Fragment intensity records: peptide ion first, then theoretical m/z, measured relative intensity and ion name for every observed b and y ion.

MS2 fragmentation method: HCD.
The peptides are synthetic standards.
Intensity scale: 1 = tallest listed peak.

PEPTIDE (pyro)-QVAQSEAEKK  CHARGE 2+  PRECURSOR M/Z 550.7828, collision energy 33
[147.113,0.290](y1) [211.108,0.080](b2) [275.208,0.300](y2) [282.145,0.310](b3) [404.250,0.080](y3)
[410.203,0.300](b4) [445.733,0.500](y8++) [475.287,0.250](y4) [497.235,0.090](b5) [604.330,0.170](y5)
[691.362,1.000](y6) [697.315,0.060](b7) [819.421,0.180](y7) [890.458,0.100](y8)

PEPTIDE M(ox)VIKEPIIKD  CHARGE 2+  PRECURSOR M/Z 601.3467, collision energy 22
[247.111,0.160](b2) [262.140,0.590](y2) [360.195,0.160](b3) [375.224,0.190](y3) [470.780,0.050](b8++)
[478.295,0.030](y8++) [534.828,0.340](b9++) [585.361,0.160](y5) [617.333,0.220](b5) [714.403,0.080](y6)
[827.470,0.410](b7) [842.498,0.210](y7) [940.554,1.000](b8) [955.582,0.280](y8)

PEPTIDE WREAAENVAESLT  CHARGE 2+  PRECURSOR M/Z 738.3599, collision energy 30
[120.066,0.100](y1) [233.150,0.310](y2) [320.182,0.070](y3) [343.188,0.060](b2) [372.177,0.020](b6++)
[429.199,0.460](b7++) [449.224,0.050](y4) [472.230,0.050](b3) [478.733,0.990](b8++) [514.251,0.580](b9++)
[520.261,0.060](y5) [543.267,0.130](b4) [578.773,0.260](b10++) [614.305,0.180](b5) [622.289,0.200](b11++)
[678.831,0.030](b12++) [743.347,0.320](b6) [857.390,0.840](b7) [956.458,1.000](b8) [1027.496,0.660](b9)
[1156.538,0.720](b10) [1243.570,0.560](b11) [1356.654,0.030](b12)

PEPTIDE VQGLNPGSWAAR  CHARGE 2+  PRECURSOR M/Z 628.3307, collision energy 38
[175.119,0.290](y1) [228.134,0.350](b2) [246.156,0.040](y2) [285.156,0.380](b3) [317.193,0.050](y3)
[372.693,0.060](y7++) [398.240,0.040](b4) [503.272,0.070](y4) [590.305,0.030](y5) [647.326,0.080](y6)
[744.379,1.000](y7) [858.422,0.490](y8) [971.506,0.110](y9) [1010.505,0.040](b10) [1028.527,0.810](y10)
[1156.586,0.030](y11)

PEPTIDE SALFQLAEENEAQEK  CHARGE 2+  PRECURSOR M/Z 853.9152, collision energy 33
[147.113,0.060](y1) [159.076,0.210](b2) [272.160,0.750](b3) [404.214,0.170](y3) [419.229,0.160](b4)
[475.251,0.270](y4) [547.287,0.120](b5) [604.294,0.130](y5) [660.372,0.080](b6) [718.337,0.250](y6)
[731.409,0.020](b7) [847.379,0.260](y7) [976.422,0.430](y8) [1047.459,1.000](y9) [1160.543,0.560](y10)
[1288.602,0.140](y11) [1435.670,0.080](y12)

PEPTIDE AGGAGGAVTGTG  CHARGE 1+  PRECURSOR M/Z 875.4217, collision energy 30
[186.087,0.100](b3) [257.124,0.290](b4) [314.146,0.230](b5) [335.156,0.180](y4) [371.167,0.540](b6)
[434.225,0.080](y5) [442.204,1.000](b7) [541.273,0.660](b8) [642.321,0.330](b9) [699.342,0.110](b10)

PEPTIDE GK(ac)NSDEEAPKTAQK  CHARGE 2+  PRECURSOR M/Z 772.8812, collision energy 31
[147.113,0.140](y1) [228.134,0.770](b2) [275.171,0.100](y2) [342.177,0.240](b3) [346.208,0.150](y3)
[429.209,0.070](b4) [447.256,0.280](y4) [544.236,0.030](b5) [575.351,0.060](y5) [602.296,0.020](y11++)
[659.318,0.290](y12++) [672.404,1.000](y6) [743.441,0.480](y7) [802.321,0.020](b7) [872.484,0.320](y8)
[873.358,0.080](b8) [970.411,0.020](b9) [1001.526,0.270](y9) [1116.553,0.310](y10) [1203.585,0.380](y11)
[1270.591,0.070](b12) [1317.628,0.480](y12) [1398.650,0.030](b13)

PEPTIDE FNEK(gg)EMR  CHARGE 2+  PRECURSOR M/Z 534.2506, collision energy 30
[175.119,0.250](y1) [262.119,0.450](b2) [306.159,0.370](y2) [391.161,0.080](b3) [403.695,0.160](y5++)
[435.202,0.370](y3) [460.716,0.310](y6++) [677.340,0.510](y4) [806.383,1.000](y5) [920.425,0.490](y6)

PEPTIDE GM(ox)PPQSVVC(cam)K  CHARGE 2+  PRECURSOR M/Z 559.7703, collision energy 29
[147.113,0.020](y1) [205.064,0.110](b2) [307.143,0.030](y2) [406.212,0.010](y3) [409.215,0.080](y7++)
[457.742,1.000](y8++) [592.312,0.020](y5) [720.371,0.020](y6) [817.424,0.070](y7) [914.476,0.410](y8)

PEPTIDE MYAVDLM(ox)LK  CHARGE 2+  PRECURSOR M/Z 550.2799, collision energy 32
[147.113,0.050](y1) [260.197,0.130](y2) [295.111,0.870](b2) [366.148,0.510](b3) [367.709,0.010](y6++)
[407.232,0.230](y3) [484.760,0.020](y8++) [520.316,0.300](y4) [635.343,0.410](y5) [734.412,0.430](y6)
[805.449,1.000](y7) [968.512,0.260](y8)

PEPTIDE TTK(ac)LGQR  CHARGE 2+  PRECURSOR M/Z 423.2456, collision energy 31
[175.119,0.090](y1) [203.103,0.160](b2) [272.160,0.100](b5++) [303.178,0.050](y2) [322.198,0.170](y5++)
[360.199,0.740](y3) [372.722,0.100](y6++) [373.208,0.080](b3) [473.283,1.000](y4) [643.389,0.900](y5)
[744.436,0.120](y6)

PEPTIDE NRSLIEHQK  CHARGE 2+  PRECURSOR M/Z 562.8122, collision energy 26
[147.113,0.050](y1) [271.151,0.010](b2) [275.171,0.200](y2) [412.230,0.200](y3) [425.730,0.220](b7++)
[471.267,0.040](b4) [489.759,1.000](b8++) [541.273,0.080](y4) [584.352,0.130](b5) [654.357,0.020](y5)
[713.394,0.350](b6) [850.453,0.530](b7) [854.473,0.040](y7) [978.512,0.090](b8)

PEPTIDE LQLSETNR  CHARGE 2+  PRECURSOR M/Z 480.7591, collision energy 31
[175.119,0.050](y1) [242.150,0.460](b2) [289.162,0.020](y2) [355.234,0.030](b3) [390.210,0.130](y3)
[519.252,0.100](y4) [606.284,0.430](y5) [719.368,1.000](y6) [847.427,0.070](y7)